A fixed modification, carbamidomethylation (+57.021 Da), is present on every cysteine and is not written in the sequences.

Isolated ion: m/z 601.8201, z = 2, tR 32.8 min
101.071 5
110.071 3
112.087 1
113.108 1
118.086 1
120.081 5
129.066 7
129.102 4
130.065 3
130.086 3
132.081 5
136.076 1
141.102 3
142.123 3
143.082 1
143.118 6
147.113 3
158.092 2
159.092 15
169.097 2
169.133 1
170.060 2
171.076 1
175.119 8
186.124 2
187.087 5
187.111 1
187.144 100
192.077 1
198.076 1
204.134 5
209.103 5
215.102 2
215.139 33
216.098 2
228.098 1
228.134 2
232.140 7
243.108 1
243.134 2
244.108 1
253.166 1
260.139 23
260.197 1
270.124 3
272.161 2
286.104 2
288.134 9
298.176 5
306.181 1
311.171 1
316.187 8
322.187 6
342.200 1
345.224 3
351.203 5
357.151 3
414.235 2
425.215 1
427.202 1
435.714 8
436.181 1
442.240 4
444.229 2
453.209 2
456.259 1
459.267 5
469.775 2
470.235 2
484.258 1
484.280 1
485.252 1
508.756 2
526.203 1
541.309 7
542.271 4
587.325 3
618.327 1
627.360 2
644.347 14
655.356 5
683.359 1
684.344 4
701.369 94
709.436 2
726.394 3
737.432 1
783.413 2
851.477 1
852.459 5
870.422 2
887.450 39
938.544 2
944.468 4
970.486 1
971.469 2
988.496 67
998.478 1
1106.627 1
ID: TITWGGQNIGR
Assignment confidence: secure, 99%
Mods: none
Precursor error: +4.4 ppm
Matched intensity: 74%
Backbone bonds with an ion: 9 of 10
Protein match: Filamin-A (FLNA, P21333)
Taxon: Homo sapiens
Precursor neutral mass: 1201.626 Da
Order not shown by the fragments: T1-I2
Peaks accounted for: [(187.144, "a2+"), (701.369, "y7+"), (988.496, "y9+"), (887.450, "y8+"), (215.139, "b2+"), (260.139, "TW-CO internal"), (159.092, "Imm-W"), (644.347, "y6+"), (288.134, "TW internal"), (435.714, "y8-NH3++"), (316.187, "b3+"), (175.119, "y1+"), (232.140, "y2+"), (459.267, "y4+"), (298.176, "b3-H2O+"), (101.071, "Imm-Q"), (684.344, "y7-NH3+"), (442.240, "y4-NH3+"), (345.224, "y3+"), (357.151, "GGQN internal"), (270.124, "TW-H2O internal"), (587.325, "y5+"), (870.422, "y8-NH3+"), (228.134, "NI internal"), (971.469, "y9-NH3+"), (158.092, "y1-NH3+"), (444.229, "y8++"), (112.087, "Imm-R-NH3"), (484.258, "b4-H2O+"), (970.486, "y9-H2O+"), (243.108, "QN internal"), (244.108, "WG internal")]

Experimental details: The sample was obtained from Homo sapiens. The sample: clinical group: histologically normal; time: adult; material: lung; extract: basic reversed-phase peptide fractionation; method: basic reversed-phase fractionation, LTQ Orbitrap Velos; fraction: 22. The method of fragmentation was HCD.